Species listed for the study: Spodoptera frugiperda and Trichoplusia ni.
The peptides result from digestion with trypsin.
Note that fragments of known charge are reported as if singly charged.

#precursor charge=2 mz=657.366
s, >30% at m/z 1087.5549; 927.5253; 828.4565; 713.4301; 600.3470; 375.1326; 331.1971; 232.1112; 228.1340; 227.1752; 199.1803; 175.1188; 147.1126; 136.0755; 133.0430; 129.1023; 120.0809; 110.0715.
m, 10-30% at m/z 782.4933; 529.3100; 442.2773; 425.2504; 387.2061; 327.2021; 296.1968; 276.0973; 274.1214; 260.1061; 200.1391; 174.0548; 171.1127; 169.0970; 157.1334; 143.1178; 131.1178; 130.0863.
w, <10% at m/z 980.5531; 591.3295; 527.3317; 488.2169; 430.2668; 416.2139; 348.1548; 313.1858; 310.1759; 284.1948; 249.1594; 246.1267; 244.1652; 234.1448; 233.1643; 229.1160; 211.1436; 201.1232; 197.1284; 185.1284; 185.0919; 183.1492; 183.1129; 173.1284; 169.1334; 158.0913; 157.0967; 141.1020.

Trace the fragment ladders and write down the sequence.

From precursor m/z 657.366 and charge 2+, the neutral mass comes to 1312.717 Da.

y ladder, read from the C-terminal end, beginning with water plus a proton (19.018):
y1 175.1188: +156.1010 = R
y 442.2773: +267.1585 = an unassigned stretch
y 529.3100: +87.0327 = S
y 600.3470: +71.0370 = A
y 713.4301: +113.0831 = L/I
y 828.4565: +115.0264 = D
y 927.5253: +99.0688 = V
y 1087.5549: +160.0296 = C(+57.02)
Interval from the last y ion to the full peptide (MH+): 226.17 = a mass that would fit L/I + L/I

The b series goes from the N-terminus, and its starting value is a proton (1.007):
b2 227.1752: +226.1679 = a mass that would fit L/I + L/I
b3 387.2061: +160.0309 = C(+57.02)

So far the sequence reads [226.1679 Da]C[Carbamidomethyl]VDLAS[267.1585 Da]R, with masses in place of the unread parts. Leu and Ile weigh the same, so both are written L.

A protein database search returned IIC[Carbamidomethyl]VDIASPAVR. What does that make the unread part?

226.1679 = II (calculated 226.168)
267.1585 = PAV (calculated 267.158)
Peptide mass: 1312.717 Da (calculated).

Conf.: confident
Identified fragments: y1+ 175.1188, y4+ 442.2773, y5+ 529.3100, y6+ 600.3470, y7+ 713.4301, y8+ 828.4565, y9+ 927.5253, y10+ 1087.5549, b2+ 227.1752, b3+ 387.2061, y1-NH3+ 158.0913, y4-NH3+ 425.2504, a2+ 199.1803, int. C[Carbamidomethyl]VD 375.1326, int. IC[Carbamidomethyl]VD 488.2169, immonium C(cam) 133.0430